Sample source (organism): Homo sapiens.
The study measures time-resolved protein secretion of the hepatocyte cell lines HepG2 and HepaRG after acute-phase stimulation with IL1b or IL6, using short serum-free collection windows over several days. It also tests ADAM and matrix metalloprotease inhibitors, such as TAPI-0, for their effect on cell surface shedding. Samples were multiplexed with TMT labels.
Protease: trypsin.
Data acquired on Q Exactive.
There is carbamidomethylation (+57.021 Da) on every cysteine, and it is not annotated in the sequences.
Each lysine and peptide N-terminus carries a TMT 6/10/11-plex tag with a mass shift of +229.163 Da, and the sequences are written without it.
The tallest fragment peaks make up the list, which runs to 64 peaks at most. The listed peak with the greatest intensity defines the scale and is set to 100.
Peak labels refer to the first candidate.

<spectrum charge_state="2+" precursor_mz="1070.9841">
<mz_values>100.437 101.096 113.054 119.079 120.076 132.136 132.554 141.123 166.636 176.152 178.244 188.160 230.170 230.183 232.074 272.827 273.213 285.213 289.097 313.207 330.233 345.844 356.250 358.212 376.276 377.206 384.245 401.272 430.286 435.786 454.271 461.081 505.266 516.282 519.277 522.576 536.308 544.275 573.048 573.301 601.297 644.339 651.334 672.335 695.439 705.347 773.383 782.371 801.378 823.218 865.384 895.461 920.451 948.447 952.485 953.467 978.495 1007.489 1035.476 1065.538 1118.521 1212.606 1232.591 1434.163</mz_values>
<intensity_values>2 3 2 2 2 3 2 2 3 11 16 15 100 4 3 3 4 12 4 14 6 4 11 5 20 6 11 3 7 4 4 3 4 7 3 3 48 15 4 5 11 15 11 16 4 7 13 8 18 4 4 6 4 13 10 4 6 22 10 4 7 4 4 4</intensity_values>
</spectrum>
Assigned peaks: [(376.276, "y1 +K"), (536.308, "y2 +C"), (651.334, "y3 +D"), (782.371, "y4 +M"), (895.461, "y5 +I"), (377.206, "b1 +M(ox)"), (865.384, "b6"), (519.277, "y2-NH3"), (978.495, "y6-CH4SO"), (1212.606, "y8-CH4SO"), (384.245, "b2-CH4SO"), (544.275, "b3-CH4SO"), (601.297, "b4-CH4SO"), (672.335, "b5-CH4SO"), (801.378, "b6-CH4SO"), (948.447, "b7-CH4SO"), (1035.476, "b8-CH4SO"), (230.170, "intact tag")]
Assignment: M(ox)ACGAEFSM(ox)IMDCK (confident)
Monoisotopic mass: 2139.9537 Da | Precursor error: -0.0 ppm | Matched intensity: 53% | Source protein: Protein RCC2 (RCC2, Q9P258) | Precursor neutral mass: 2139.954 Da